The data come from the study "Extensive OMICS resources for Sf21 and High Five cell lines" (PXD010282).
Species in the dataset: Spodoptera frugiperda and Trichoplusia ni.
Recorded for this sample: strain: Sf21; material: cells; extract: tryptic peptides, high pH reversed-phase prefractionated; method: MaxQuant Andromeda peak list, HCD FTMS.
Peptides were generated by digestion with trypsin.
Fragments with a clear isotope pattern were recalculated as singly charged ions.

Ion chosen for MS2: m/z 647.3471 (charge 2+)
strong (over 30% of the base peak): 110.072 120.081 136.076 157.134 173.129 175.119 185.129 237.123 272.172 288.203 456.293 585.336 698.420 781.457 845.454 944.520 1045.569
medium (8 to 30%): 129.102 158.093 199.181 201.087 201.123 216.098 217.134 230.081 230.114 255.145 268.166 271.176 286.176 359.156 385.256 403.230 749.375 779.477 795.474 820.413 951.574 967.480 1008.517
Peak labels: {"y1+ +R": 175.119, "y2+ +P": 272.172, "y3+ +L": 385.256, "y4+ +A": 456.293, "y5+ +E": 585.336, "y6+ +L": 698.420, "y7+ +M[Oxidation]": 845.454, "y8+ +Y": 1008.517, "b2+ +AL": 185.129, "b3+ +T": 286.176, "y1-NH3+": 158.093, "y2-NH3+": 255.145, "y7-CH4SO+": 781.457, "y8-CH4SO+": 944.520, "y9-CH4SO+": 1045.569, "b3-H2O+": 268.166, "a2+": 157.134, "internal EA": 201.087, "imm. Y": 136.076}
ID: ALTYM[Oxidation]LEALPR
Assignment confidence: 0.99
Chemical formula: C58H96N14O17S | Precursor mass error: -0.2 ppm | Intensity explained: 58% | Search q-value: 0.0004 | Neutral mass: 1292.680 Da